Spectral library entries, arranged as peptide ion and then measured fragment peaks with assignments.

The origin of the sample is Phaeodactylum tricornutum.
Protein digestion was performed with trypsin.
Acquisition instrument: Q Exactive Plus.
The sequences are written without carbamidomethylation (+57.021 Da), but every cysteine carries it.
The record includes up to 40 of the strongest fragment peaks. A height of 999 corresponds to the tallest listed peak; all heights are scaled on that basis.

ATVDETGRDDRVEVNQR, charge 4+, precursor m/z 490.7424
136.075	125	?
145.097	245	a2
147.113	45	?
155.080	39	b2-H2O
173.092	214	b2
173.128	220	int. TV-CO
175.118	253	y1
183.113	121	int. TV-H2O
186.123	39	?
201.122	56	int. TV
204.134	71	?
217.081	45	?
254.148	43	b3-H2O
410.819	45	?
450.753	294	y7^2
482.244	218	y12^3
499.752	58	y8-NH3^2
508.267	999	y8^2
516.288	74	y4
519.253	51	?
525.259	492	y13^3
559.249	55	?
563.601	669	y14^3
596.626	773	y15^3
630.308	231	y16^3
633.639	95	?
634.310	63	?
645.332	133	y5
663.825	53	y11-NH3^2
674.273	153	?
714.351	181	y12-NH3^2
743.352	49	?
744.391	66	y6
757.378	52	?
773.344	217	?
778.875	52	y13-NH3^2
825.360	63	?
828.375	56	?
836.390	214	y14-NH3^2
874.388	59	?
P(correct): 99%

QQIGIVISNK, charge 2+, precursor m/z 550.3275
84.045	133	immonium Q-NH3
84.081	255	immonium K-NH3
86.097	784	immonium L/I
101.071	99	a1
110.071	281	?
120.081	200	?
129.066	111	?
129.102	999	y1-H2O
130.086	89	y1-NH3
136.076	58	?
143.118	55	?
146.092	104	?
147.113	203	y1
212.103	70	?
226.118	77	?
231.149	59	?
239.113	171	b2-H2O
240.097	211	b2-NH3
244.129	55	y2-NH3
257.124	96	b2
261.155	130	y2
270.180	89	int. GIV
276.171	174	?
325.186	63	?
348.187	288	y3
353.181	90	b3-NH3
363.187	76	?
383.264	60	int. IGIV
410.203	148	b4-NH3
461.271	164	y4
522.295	77	?
535.236	100	?
541.321	133	p-H2O^2
560.339	186	y5
621.371	110	b6-H2O
650.261	67	?
730.443	184	y7
797.329	171	?
843.529	89	y8
944.396	87	?
P(correct): 99%

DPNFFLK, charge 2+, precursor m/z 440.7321
70.066	975	immonium P
72.081	328	?
74.061	43	?
84.045	63	?
84.081	258	immonium K-NH3
86.097	999	immonium L/I
87.056	151	immonium N
88.040	146	a1
99.476	26	?
101.071	25	?
102.055	26	?
110.071	74	?
115.087	27	?
116.071	25	?
120.081	586	immonium F
125.071	48	?
129.102	384	y1-H2O
130.086	287	y1-NH3
136.075	95	?
147.113	460	y1
162.128	107	?
167.081	58	?
175.119	112	?
185.092	245	a2
195.076	49	b2-H2O
199.179	37	?
212.103	81	int. PN
213.086	26	b2
233.164	139	?
234.123	48	int. NF-CO
244.165	157	?
260.196	199	y2
262.118	63	int. NF
292.093	27	?
295.143	48	int. FF
383.218	111	y6^2
407.266	89	y3
409.186	140	int. NFF
554.332	80	y4
668.378	123	y5
P(correct): 99%

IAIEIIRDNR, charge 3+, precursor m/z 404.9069
84.045	29	immonium E-H2O
84.081	49	?
86.097	999	immonium L/I
88.040	29	immonium D
102.055	35	immonium E
110.072	26	?
112.087	42	immonium R-NH3
120.081	202	?
129.102	55	?
136.076	72	?
143.118	32	?
147.113	25	?
157.133	250	a2
158.092	27	y1-NH3
159.113	36	?
173.128	25	?
175.119	138	y1
177.102	30	?
185.128	108	b2
187.107	34	?
215.139	47	int. IE-CO
234.124	54	?
243.133	54	int. IE
245.092	31	?
272.135	69	y2-NH3
289.161	400	y2
314.170	32	int. AIE
393.732	63	y6^2
419.240	108	?
458.253	55	y7^2
514.796	159	y8^2
530.271	26	?
543.262	26	y4-NH3
548.282	35	?
550.314	272	y9^2
656.346	38	y5-NH3
740.426	62	?
769.430	38	y6-NH3
811.465	99	?
898.473	42	y7-NH3
P(correct): 99%